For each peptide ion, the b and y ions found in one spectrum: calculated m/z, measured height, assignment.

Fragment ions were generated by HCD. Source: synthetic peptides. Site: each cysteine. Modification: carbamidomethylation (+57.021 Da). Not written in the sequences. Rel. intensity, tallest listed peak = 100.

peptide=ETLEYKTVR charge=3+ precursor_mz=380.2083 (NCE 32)
175.119 ... 25 [y1]; 231.098 ... 1 [b2]; 252.169 ... 11 [y4^2]; 274.187 ... 20 [y2]; 333.700 ... 28 [y5^2]
344.182 ... 1 [b3]; 375.235 ... 100 [y3]; 398.222 ... 10 [y6^2]; 454.764 ... 18 [y7^2]; 503.330 ... 47 [y4]
505.287 ... 1 [y8^2]; 666.393 ... 34 [y5]; 795.436 ... 18 [y6]

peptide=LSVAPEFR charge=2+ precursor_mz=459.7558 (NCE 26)
175.119 ... 16 [y1]; 201.123 ... 50 [b2]; 274.645 ... 23 [y4^2]; 300.192 ... 10 [b3]; 322.187 ... 9 [y2]
359.698 ... 3 [y6^2]; 371.229 ... 11 [b4]; 548.283 ... 100 [y4]; 619.320 ... 74 [y5]; 718.388 ... 64 [y6]
805.420 ... 50 [y7]

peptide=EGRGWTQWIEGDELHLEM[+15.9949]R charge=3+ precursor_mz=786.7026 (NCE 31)
175.119 ... 10 [y1]; 322.154 ... 20 [y2]; 343.172 ... 6 [b3]; 344.164 ... 1 [b6^2]; 351.174 ... 28 [y5^2]
400.194 ... 1 [b4]; 407.716 ... 12 [y6^2]; 408.193 ... 9 [b7^2]; 451.197 ... 19 [y3]; 472.237 ... 11 [y7^2]
501.233 ... 31 [b8^2]; 529.750 ... 4 [y8^2]; 557.775 ... 9 [b9^2]; 558.261 ... 24 [y9^2]; 564.281 ... 32 [y4]
586.273 ... 11 [b5]; 622.296 ... 8 [b10^2]; 622.782 ... 22 [y10^2]; 650.807 ... 1 [b11^2]; 679.324 ... 8 [y11^2]
687.321 ... 14 [b6]; 701.340 ... 39 [y5]; 708.321 ... 5 [b12^2]; 772.364 ... 11 [y12^2]; 772.842 ... 11 [b13^2]
814.424 ... 12 [y6]; 815.379 ... 100 [b7]; 829.384 ... 2 [b14^2]; 897.913 ... 15 [b15^2]; 943.467 ... 9 [y7]
954.455 ... 5 [b16^2]; 1001.459 ... 66 [b8]; 1018.977 ... 8 [b17^2]; 1058.494 ... 7 [y8]; 1114.543 ... 19 [b9]
1115.515 ... 40 [y9]; 1243.585 ... 13 [b10]; 1244.558 ... 38 [y10]; 1300.607 ... 2 [b11]; 1357.642 ... 6 [y11]
1415.634 ... 9 [b12]; 1544.676 ... 7 [b13]; 1657.760 ... 5 [b14]

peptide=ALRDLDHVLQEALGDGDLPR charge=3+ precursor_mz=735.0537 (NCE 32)
175.119 ... 3 [y1]; 272.172 ... 8 [y2]; 341.230 ... 2 [b3]; 385.256 ... 27 [y3]; 411.217 ... 100 [b7^2]
456.257 ... 3 [b4]; 460.751 ... 62 [b8^2]; 500.283 ... 1 [y4]; 517.293 ... 28 [b9^2]; 557.304 ... 31 [y5]
569.341 ... 2 [b5]; 581.322 ... 32 [b10^2]; 645.844 ... 48 [b11^2]; 672.331 ... 10 [y6]; 681.362 ... 42 [b12^2]
684.367 ... 31 [b6]; 729.353 ... 64 [y7]; 737.904 ... 7 [b13^2]; 760.397 ... 1 [y14^2]; 766.415 ... 2 [b14^2]
821.426 ... 33 [b7]; 823.928 ... 3 [b15^2]; 842.437 ... 34 [y8]; 909.953 ... 3 [b17^2]; 913.474 ... 32 [y9]
920.495 ... 17 [b8]; 966.495 ... 2 [b18^2]; 1033.579 ... 14 [b9]; 1042.516 ... 27 [y10]; 1170.575 ... 20 [y11]
1283.659 ... 20 [y12]; 1382.727 ... 2 [y13]

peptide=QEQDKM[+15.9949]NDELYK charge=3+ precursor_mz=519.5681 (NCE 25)
147.113 ... 30 [y1]; 258.108 ... 21 [b2]; 310.176 ... 30 [y2]; 391.190 ... 2 [y6^2]; 423.260 ... 35 [y3]
464.708 ... 12 [y7^2]; 503.201 ... 5 [b8^2]; 528.755 ... 42 [y8^2]; 552.303 ... 47 [y4]; 586.269 ... 100 [y9^2]
624.264 ... 7 [b10^2]; 650.298 ... 67 [y10^2]; 667.330 ... 28 [y5]; 705.796 ... 14 [b11^2]; 714.819 ... 26 [y11^2]
781.373 ... 33 [y6]; 928.408 ... 5 [y7]